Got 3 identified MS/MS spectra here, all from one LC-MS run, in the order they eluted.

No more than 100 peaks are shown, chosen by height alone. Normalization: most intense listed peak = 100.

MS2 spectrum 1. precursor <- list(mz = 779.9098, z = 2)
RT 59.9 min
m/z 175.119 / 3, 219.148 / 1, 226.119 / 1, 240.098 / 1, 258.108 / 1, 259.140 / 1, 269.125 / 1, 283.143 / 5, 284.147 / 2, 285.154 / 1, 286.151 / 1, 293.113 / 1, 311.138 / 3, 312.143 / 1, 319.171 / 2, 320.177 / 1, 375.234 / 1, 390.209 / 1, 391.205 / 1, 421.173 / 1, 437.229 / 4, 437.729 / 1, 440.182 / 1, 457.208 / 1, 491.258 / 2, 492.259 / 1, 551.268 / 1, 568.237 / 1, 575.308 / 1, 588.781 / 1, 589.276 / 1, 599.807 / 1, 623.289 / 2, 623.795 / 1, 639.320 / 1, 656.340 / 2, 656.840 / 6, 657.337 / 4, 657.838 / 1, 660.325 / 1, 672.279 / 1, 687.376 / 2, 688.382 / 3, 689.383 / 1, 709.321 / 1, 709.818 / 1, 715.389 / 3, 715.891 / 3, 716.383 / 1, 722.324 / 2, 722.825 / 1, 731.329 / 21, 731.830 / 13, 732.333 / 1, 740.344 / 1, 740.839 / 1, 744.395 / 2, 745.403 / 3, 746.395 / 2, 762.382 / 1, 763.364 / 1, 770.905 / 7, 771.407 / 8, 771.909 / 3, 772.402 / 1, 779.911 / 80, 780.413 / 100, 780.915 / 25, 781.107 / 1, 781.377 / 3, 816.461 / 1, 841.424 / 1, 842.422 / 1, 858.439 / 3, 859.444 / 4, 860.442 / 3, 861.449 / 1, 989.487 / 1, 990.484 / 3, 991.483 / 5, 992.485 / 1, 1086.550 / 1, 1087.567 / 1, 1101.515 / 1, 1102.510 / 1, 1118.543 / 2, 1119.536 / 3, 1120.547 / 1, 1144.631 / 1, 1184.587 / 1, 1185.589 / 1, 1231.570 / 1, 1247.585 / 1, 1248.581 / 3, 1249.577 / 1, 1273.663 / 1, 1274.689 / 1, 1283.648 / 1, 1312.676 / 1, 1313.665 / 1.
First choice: ERESLQQLAEVTR
Match probability: 99%
Modified residues: none
Calculated mass: 1557.8111 Da
Bonds covered: 8 of 12
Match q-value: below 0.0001
Observed mass: 1557.805 Da
Explained peaks:
m/z 175.119: y(1)
m/z 259.140: y(2)-NH3
m/z 269.125: b(2)-NH3
m/z 286.151: b(2)
m/z 375.234: y(3)
m/z 575.308: y(5)
m/z 715.389: y(12)²⁺
m/z 715.891: y(12)²⁺ M+1
m/z 770.905: precursor-H2O²⁺
m/z 771.407: precursor-NH3²⁺
m/z 771.909: precursor-NH3²⁺ M+1
m/z 779.911: precursor²⁺
m/z 780.413: precursor²⁺ M+1
m/z 780.915: precursor²⁺ M+2
m/z 816.461: y(7)
m/z 1144.631: y(10)
m/z 1184.587: b(10)
m/z 1185.589: b(10) M+1
m/z 1273.663: y(11)
m/z 1283.648: b(11)
Further peaks fit a co-eluting peptide: FYEQMNGPVTAGSR, charge 2, m/z 778.86; its peaks: b(2) 311.138, y(3) 319.171, y(4) 390.209, b(3) 440.182, y(5) 491.258, b(4) 568.237, y(7) 687.376, y(8) 744.395, y(9) 858.439

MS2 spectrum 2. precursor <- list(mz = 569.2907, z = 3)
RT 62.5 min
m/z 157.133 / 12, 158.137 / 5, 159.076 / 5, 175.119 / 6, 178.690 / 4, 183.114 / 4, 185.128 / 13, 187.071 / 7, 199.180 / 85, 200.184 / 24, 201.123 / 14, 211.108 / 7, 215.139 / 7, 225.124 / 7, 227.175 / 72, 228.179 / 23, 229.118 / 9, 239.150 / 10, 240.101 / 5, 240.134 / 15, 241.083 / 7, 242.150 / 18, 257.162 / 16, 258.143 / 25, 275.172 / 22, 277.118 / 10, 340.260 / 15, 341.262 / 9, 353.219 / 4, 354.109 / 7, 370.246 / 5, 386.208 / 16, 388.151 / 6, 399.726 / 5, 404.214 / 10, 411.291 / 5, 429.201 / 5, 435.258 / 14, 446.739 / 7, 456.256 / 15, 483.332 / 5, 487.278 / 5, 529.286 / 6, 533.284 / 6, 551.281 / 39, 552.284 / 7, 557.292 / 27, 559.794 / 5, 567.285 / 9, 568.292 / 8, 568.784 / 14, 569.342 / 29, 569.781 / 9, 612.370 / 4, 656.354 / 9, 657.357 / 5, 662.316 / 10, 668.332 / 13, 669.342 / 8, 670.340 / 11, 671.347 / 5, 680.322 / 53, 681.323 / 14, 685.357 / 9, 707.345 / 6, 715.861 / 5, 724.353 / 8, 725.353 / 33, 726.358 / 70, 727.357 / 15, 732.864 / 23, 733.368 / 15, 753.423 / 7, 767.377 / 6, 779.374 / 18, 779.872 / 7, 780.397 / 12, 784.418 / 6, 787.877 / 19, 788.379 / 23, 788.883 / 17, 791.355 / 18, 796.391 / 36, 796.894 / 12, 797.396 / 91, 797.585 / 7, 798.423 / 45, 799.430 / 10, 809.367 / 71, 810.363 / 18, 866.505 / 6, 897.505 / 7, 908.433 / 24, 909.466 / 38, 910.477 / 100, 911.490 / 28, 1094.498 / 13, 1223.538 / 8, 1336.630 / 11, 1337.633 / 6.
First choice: IQKLEGEVEEFEQK
Match probability: 99%
Modified residues: none
Calculated mass: 1704.8570 Da
Bonds covered: 11 of 13
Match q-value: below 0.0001
Observed mass: 1704.850 Da
Explained peaks:
m/z 225.124: b(2)-NH3
m/z 242.150: b(2)
m/z 257.162: y(2)-H2O
m/z 258.143: y(2)-NH3
m/z 275.172: y(2)
m/z 353.219: b(3)-NH3
m/z 370.246: b(3)
m/z 386.208: y(3)-H2O
m/z 399.726: b(7)²⁺
m/z 404.214: y(3)
m/z 429.201: internal LEGE
m/z 483.332: b(4)
m/z 551.281: y(4)
m/z 552.284: y(4) M+1
m/z 612.370: b(5)
m/z 662.316: y(5)-H2O
m/z 680.322: y(5)
m/z 681.323: y(5) M+1
m/z 707.345: b(12)-H2O²⁺
m/z 724.353: y(12)-NH3²⁺
m/z 732.864: y(12)²⁺
m/z 733.368: y(12)²⁺ M+1
m/z 780.397: b(13)²⁺
m/z 787.877: y(13)-H2O²⁺
m/z 788.379: y(13)-NH3²⁺
m/z 788.883: y(13)-NH3²⁺ M+1
m/z 791.355: y(6)-H2O
m/z 798.423: b(7)
m/z 799.430: b(7) M+1
m/z 809.367: y(6)
m/z 897.505: b(8)
m/z 908.433: y(7)
m/z 1094.498: y(9)
m/z 1223.538: y(10)
m/z 1336.630: y(11)
m/z 1337.633: y(11) M+1
Further peaks fit a co-eluting peptide: LIIAGTSAYAR, charge 2, m/z 568.33; its peaks: y(1) 175.119, b(2) 227.175, b(3) 340.260, y(5) 567.285, y(6) 668.332, y(7) 725.353, y(8) 796.391

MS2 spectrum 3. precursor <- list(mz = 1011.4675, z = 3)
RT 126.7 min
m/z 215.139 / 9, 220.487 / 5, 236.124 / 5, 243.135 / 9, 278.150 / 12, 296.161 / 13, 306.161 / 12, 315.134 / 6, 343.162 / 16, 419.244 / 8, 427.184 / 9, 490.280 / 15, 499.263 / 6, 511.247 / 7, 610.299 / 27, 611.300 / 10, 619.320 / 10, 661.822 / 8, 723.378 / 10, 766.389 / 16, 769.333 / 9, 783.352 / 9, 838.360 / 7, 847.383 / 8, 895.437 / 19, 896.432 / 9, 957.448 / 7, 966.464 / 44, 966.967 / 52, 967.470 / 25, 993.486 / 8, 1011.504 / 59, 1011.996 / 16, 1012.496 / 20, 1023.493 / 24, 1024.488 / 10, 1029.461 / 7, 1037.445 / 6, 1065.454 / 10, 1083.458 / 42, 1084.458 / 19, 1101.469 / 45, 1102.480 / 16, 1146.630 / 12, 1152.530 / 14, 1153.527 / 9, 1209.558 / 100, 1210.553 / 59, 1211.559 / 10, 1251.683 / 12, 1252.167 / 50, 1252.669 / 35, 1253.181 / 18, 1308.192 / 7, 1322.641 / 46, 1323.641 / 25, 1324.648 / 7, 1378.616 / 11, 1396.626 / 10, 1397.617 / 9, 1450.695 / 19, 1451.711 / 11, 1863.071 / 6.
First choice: SPGTPAEESTGSPPTWQIGEQEFEALMR
Match probability: 99%
Modified residues: none
Calculated mass: 3031.3869 Da
Bonds covered: 16 of 27
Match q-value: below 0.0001
From protein: Alpha-adducin (Add1, A0A9J7J5W4)
Location: 355-382
Observed mass: 3031.381 Da
Explained peaks:
m/z 278.150: internal PPT-H2O
m/z 296.161: internal PPT
m/z 306.161: y(2)
m/z 343.162: b(4)
m/z 419.244: y(3)
m/z 427.184: internal PAEE
m/z 490.280: y(4)
m/z 511.247: b(6)
m/z 610.299: internal PPTWQ
m/z 611.300: internal PPTWQ M+1
m/z 619.320: y(5)
m/z 661.822: y(11)²⁺
m/z 723.378: internal PPTWQI
m/z 766.389: y(6)
m/z 769.333: b(8)
m/z 838.360: b(9)-H2O
m/z 895.437: y(7)
m/z 957.448: y(16)-H2O²⁺
m/z 966.464: y(16)²⁺
m/z 966.967: y(16)²⁺ M+1
m/z 967.470: y(16)²⁺ M+2
m/z 1023.493: y(8)
m/z 1024.488: y(8) M+1
m/z 1083.458: b(12)-H2O
m/z 1084.458: b(12)-H2O M+1
m/z 1101.469: b(12)
m/z 1102.480: b(12) M+1
m/z 1152.530: y(9)
m/z 1153.527: y(9) M+1
m/z 1209.558: y(10)
m/z 1210.553: y(10) M+1
m/z 1211.559: y(10) M+2
m/z 1322.641: y(11)
m/z 1323.641: y(11) M+1
m/z 1324.648: y(11) M+2
m/z 1378.616: b(15)-H2O
m/z 1396.626: b(15)
m/z 1450.695: y(12)

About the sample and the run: Origin (species): Cricetulus griseus. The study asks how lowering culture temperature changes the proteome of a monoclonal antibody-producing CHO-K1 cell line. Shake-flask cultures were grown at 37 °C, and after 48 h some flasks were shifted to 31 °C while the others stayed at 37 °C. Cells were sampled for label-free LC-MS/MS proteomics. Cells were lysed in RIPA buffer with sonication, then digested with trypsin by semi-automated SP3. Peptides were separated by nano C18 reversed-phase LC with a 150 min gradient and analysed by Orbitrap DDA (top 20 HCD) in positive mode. Conditions of this sample: strain: CHO-K1 (monoclonal antibody producing); material: cells; medium: SFM-II; treatment: 37 °C (no shift). Digestion enzyme: trypsin. Spectra from Orbitrap Eclipse, fragmentation method HCD.